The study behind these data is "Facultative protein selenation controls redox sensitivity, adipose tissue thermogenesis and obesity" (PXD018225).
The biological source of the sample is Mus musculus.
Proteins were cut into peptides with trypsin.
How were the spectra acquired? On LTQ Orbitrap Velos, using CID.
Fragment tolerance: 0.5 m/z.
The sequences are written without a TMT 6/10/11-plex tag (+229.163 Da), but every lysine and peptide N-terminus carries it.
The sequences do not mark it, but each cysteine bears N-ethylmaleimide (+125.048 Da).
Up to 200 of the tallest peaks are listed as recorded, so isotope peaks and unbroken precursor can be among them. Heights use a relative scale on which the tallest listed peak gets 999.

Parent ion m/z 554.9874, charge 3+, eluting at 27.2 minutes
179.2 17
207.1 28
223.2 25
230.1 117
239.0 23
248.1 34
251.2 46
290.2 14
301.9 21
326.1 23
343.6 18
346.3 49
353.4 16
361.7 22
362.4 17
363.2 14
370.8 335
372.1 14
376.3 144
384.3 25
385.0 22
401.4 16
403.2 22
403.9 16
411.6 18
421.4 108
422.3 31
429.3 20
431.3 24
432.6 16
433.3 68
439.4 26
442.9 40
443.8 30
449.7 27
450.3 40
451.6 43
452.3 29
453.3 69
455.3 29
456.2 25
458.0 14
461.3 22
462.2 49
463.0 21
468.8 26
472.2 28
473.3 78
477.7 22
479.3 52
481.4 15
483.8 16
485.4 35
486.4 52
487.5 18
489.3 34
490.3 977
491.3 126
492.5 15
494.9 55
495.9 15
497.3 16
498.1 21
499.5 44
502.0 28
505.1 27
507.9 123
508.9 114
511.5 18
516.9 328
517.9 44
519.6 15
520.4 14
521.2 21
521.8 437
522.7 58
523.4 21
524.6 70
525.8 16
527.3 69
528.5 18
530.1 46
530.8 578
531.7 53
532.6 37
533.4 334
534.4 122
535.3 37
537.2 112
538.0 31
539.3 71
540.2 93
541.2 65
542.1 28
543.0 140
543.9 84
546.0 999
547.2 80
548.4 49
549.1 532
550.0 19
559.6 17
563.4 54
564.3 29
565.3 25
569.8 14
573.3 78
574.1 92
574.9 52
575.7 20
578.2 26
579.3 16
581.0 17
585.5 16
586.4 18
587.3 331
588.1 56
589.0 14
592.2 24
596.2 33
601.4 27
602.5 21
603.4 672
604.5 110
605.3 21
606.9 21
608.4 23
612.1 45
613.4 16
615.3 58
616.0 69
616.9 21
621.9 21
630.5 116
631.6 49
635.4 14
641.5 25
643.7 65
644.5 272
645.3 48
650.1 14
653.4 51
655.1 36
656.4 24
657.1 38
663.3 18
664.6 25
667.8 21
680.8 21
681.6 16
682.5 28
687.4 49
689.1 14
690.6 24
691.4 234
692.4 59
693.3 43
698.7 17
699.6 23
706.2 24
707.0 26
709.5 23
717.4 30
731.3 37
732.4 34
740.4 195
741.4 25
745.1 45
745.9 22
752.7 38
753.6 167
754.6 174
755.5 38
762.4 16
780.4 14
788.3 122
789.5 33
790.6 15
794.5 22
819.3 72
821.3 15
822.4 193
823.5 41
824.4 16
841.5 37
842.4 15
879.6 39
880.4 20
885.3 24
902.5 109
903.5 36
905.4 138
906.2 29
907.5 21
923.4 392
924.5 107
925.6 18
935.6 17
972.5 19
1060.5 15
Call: GYIQMTHLNK (very high, 99%)
Elemental formula: C69[13C]8H125N17[15N]2O19S
Theoretical neutral mass: 1661.9329 Da
Precursor mass error: +4.5 ppm
Bond coverage: 8 of 9
Protein match: Multidrug resistance-associated protein 1 (Abcc1, O35379)
Protein positions: 63-72
Order not shown by the fragments: G1-Y2
Annotation:
m/z 376.3: y1+
m/z 490.3: y2+
m/z 603.4: y3+
m/z 740.4: y4+
m/z 370.8: y4++
m/z 841.5: y5+
m/z 421.4: y5++
m/z 450.3: b2+
m/z 563.4: b3+
m/z 691.4: b4+
m/z 822.4: b5+
m/z 923.4: b6+
m/z 530.8: b7++
m/z 587.3: b8++
m/z 644.5: b9++
m/z 521.8: b7-H2O++
m/z 549.1: p-H2O+++
m/z 491.3: y2+ M+1
m/z 604.5: y3+ M+1
m/z 692.4: b4+ M+1
m/z 741.4: y4+ M+1
m/z 842.4: y5+ M+1
m/z 924.5: b6+ M+1